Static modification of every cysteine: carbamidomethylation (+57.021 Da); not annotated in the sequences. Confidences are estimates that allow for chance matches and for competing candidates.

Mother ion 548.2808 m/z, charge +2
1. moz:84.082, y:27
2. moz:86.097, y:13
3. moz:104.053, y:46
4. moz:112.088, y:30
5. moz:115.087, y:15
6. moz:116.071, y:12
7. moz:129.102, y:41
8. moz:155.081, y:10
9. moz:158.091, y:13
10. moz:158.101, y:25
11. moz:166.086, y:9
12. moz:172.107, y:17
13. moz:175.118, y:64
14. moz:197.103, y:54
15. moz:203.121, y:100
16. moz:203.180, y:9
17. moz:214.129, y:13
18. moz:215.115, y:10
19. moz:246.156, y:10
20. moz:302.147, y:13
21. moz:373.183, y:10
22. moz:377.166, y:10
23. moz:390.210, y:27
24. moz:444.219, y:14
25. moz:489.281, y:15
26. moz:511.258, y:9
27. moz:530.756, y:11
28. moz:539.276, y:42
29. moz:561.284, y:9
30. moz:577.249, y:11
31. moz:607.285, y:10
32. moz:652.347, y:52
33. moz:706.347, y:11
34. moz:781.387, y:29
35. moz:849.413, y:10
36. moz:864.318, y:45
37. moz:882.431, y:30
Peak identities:
175.118,y1
390.210,y4
489.281,y5
652.347,y6
781.387,y7
882.431,y8
214.129,b2
444.219,b4
607.285,b5
706.347,b6
158.091,y1-NH3
215.115,y2-NH3
302.147,y3-NH3
373.183,y4-NH3
511.258,y9-NH3++
197.103,b2-NH3
539.276,precursor-H2O++
112.088,imm. R-NH3
Top candidate: GRTEYVASGR (99%)
Formula: C45H74N16O16
Precursor mass error: +0.2 ppm
Matched intensity: 51%
Source protein: Formiminoglutamate deiminase (hutF, Q1DDK2)
Position in protein: 70-79
Order not shown by the fragments: G1-R2, A7-G9

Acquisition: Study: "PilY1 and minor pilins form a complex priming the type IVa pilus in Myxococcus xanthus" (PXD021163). Source species: Myxococcus xanthus DK 1622. Sample details: strain: DK1622 derivative. The enzyme used for digestion was trypsin. Mass spectrometer used: Q Exactive.